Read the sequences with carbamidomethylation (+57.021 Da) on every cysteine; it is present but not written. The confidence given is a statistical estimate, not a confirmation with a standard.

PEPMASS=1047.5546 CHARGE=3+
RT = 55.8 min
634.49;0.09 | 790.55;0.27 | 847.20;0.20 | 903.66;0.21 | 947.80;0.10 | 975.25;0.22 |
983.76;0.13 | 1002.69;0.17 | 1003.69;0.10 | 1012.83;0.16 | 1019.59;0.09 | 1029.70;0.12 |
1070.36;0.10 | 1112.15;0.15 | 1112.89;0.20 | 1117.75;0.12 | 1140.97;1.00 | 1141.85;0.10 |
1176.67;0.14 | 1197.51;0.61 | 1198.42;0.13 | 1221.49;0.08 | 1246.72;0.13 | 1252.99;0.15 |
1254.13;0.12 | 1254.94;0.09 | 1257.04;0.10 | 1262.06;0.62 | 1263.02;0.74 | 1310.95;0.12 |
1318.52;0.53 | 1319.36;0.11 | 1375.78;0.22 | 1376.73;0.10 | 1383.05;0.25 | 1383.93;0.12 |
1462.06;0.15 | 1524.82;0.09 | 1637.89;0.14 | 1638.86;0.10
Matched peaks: 634.49 -> y6 | 790.55 -> y8 +GV | 903.66 -> y9 +I | 1002.69 -> y10 +V | 1117.75 -> y11 +D | 1246.72 -> y12 +E | 1375.78 -> y13 +E | 983.76 -> y18++ | 1112.15 -> y21++ +GAE | 1140.97 -> y22++ +G | 1197.51 -> y23++ +L | 1262.06 -> y24++ +E | 1318.52 -> y25++ +L | 1383.05 -> y26++ +E | 1462.06 -> y28++ +GT | 1524.82 -> b15 | 1637.89 -> b16 +L | 1012.83 -> b19++ +KEE | 1070.36 -> b20++ +D | 1310.95 -> b25++ | 1003.69 -> y10 iso1 | 1376.73 -> y13 iso1 | 1638.86 -> b16 iso1
Proposed peptide: FAGTELELGGAEHVLLKEEDVIGVLSASEK (prob. 0.99)
Theoretical neutral mass: 3139.6289 Da
Explained intensity: 66%
Backbone bonds with an ion: 18 of 29
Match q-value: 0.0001
Protein: 20 kDa chaperonin, chloroplastic (CHLRE_08g358562v5, A0A2K3DG79)
Position in protein: 90-119
Observed mass: 3139.642 Da
Residues the ladder does not order: F1-A2, G3-T4, G10-E12, H13-L15, G23-V24, S26-K30

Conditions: The sample was obtained from Chlamydomonas reinhardtii. Conditions of this sample: run type: fraction series; material: whole cells; fraction: 50. Proteolysis: trypsin. MS2 fragmentation method: CID. MS2 resolution: low (0.5 m/z tolerance).